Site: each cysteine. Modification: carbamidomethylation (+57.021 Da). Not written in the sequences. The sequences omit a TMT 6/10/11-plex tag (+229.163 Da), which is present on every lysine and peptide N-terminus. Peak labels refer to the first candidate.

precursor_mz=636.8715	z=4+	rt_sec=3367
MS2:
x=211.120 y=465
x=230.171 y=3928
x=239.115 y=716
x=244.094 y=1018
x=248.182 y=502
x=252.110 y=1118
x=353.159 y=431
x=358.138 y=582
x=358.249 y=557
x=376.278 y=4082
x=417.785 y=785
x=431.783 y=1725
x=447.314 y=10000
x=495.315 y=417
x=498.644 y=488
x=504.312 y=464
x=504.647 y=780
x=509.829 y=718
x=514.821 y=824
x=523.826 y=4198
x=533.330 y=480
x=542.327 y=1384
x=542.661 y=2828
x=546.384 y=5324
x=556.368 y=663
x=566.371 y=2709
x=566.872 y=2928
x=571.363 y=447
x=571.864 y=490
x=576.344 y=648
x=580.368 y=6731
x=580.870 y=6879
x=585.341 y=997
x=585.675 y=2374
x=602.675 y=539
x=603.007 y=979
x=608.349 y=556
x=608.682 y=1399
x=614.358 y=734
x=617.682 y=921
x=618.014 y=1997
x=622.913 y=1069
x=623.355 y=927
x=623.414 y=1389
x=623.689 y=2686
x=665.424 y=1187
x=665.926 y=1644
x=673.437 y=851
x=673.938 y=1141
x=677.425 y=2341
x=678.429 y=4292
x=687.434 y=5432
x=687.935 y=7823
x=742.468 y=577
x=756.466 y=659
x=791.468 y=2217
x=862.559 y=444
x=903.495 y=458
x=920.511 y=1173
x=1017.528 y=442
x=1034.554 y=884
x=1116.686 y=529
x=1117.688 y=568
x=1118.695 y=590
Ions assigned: y2 447.314; b9²⁺ iso1 687.935; b7²⁺ iso1 580.870; b7²⁺ 580.368; b9²⁺ 687.434; y3 546.384; b9-H2O²⁺ 678.429; b6²⁺ 523.826; y1 376.278; intact tag 230.171; y4 677.425; y5 791.468; b4²⁺ 431.783; b11³⁺ 542.327; y6 920.511; internal HN 252.110; internal NE 244.094; b12³⁺ 585.341; b13³⁺ 623.355; y7 1034.554; b6-H2O²⁺ 514.821; b10³⁺ iso1 504.647; internal TH 239.115; internal NEN 358.138; b3²⁺ 358.249; b7-H2O²⁺ iso1 571.864; internal TH-CO 211.120; b10³⁺ 504.312; b7-H2O²⁺ 571.363; b4 862.559; y7-NH3 1017.528; internal THN 353.159
First choice: AGKFPSLLTHNENMVAK (confidence 99%)
PTMs: only the fixed ones; Chemical formula: C106[13C]12H193N26[15N]3O30S; Calculated mass: 2543.4502 Da; Error: +2.6 ppm; Share of listed intensity explained: 69%; Cleavages seen: 12 of 16; Precursor neutral mass: 2543.457 Da

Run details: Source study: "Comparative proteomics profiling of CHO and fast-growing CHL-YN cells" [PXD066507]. In terms of species, the sample is from Cricetulus griseus. Conditions of this sample: tmt channels: CHO-K1-IgG cells, CHL-YN-IgG cells, lung tissue (triplicates); fraction: 24. Proteolysis was carried out with trypsin. How were the spectra acquired? On Orbitrap Fusion Lumos, using HCD.